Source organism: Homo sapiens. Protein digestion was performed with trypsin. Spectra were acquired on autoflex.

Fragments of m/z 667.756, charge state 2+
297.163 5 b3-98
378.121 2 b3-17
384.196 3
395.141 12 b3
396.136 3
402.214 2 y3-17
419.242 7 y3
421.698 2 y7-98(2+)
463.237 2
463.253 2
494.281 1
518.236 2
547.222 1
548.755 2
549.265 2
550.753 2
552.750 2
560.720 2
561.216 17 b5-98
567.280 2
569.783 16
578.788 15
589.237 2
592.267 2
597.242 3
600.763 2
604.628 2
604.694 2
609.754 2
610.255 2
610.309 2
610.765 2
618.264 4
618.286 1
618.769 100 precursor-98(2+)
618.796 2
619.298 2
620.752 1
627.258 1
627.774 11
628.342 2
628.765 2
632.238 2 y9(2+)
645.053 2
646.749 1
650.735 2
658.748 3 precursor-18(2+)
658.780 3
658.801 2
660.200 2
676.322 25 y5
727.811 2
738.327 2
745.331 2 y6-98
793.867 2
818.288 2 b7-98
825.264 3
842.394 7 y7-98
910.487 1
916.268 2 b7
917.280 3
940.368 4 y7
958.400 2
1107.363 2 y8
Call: ARS(ph)PS(ph)PC(cam)PFR
Probability: 99%
Calculated mass: 1333.5040 Da | Share of listed intensity explained: 60% | Bond coverage: 5 of 9 | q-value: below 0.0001 | Species: Homo sapiens